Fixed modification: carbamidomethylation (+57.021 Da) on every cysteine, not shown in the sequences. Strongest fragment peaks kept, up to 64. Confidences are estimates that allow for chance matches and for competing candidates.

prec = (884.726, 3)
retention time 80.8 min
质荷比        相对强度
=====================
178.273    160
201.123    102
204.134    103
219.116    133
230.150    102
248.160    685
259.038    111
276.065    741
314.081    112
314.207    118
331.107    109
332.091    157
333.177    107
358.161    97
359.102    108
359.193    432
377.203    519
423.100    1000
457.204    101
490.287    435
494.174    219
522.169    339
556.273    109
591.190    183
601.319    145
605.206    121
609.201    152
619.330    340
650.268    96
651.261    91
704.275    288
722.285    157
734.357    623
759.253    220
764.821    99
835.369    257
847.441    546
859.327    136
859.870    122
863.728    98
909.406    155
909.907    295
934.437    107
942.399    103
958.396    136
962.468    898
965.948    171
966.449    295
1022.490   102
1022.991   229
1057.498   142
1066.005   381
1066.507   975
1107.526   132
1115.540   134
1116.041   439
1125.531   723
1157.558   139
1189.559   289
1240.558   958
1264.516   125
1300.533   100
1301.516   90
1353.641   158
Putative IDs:
1. DCM(ox)VSLIVDNNLDYDLDEIETK, carrying a sodium ion in place of a proton (+21.982 Da) at an undetermined site (prob. 90%)
Peak annotations:
  201.123 int. SL
  230.150 y2-H2O
  248.160 y2
  276.065 b2
  314.207 int. SLI
  358.161 int. LDE
  359.102 b3-CH4SO
  359.193 y3-H2O
  377.203 y3
  423.100 b3
  457.204 int. NNLD
  490.287 y4
  494.174 a4
  522.169 b4
  591.190 b5-H2O
  601.319 y5-H2O
  609.201 b5
  619.330 y5
  704.275 b6-H2O
  722.285 b6
  734.357 y6
  835.369 b7
  847.441 y7
  859.870 y14++
  909.406 y15++
  909.907 y15++ isotope
  934.437 b8
  962.468 y8
  965.948 y16++
  966.449 y16++ isotope
  1022.490 y17++
  1022.991 y17++ isotope
  1057.498 y18-NH3++
  1066.005 y18++
  1107.526 y9-H2O
  1115.540 y19++
  1125.531 y9
  1240.558 y10
  1353.641 y11

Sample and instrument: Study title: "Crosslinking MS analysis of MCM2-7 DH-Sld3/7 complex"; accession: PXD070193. Taxon: Saccharomyces cerevisiae. Protease: trypsin. Measured on Orbitrap Fusion Lumos.